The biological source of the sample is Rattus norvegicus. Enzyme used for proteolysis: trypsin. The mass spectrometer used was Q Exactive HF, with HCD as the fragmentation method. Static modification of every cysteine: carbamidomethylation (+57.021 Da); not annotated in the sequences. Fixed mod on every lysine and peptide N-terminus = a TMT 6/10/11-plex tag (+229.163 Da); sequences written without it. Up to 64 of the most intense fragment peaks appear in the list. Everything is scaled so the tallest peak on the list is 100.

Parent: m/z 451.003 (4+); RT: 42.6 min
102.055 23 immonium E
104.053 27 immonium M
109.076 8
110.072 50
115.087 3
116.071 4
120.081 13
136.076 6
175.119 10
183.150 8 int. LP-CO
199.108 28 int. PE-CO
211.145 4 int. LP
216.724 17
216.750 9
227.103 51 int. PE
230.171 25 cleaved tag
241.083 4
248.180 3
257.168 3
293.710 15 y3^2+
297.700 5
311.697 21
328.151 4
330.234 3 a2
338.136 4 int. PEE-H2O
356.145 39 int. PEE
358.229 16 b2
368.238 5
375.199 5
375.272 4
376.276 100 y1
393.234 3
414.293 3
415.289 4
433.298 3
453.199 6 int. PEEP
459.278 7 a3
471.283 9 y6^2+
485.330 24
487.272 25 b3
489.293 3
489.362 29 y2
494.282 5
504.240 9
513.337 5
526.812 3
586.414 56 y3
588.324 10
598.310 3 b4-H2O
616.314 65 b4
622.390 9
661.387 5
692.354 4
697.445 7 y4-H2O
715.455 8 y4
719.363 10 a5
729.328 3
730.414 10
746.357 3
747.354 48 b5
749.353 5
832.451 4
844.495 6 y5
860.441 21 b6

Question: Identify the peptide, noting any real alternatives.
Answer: GAEEMLPEEPLK 99%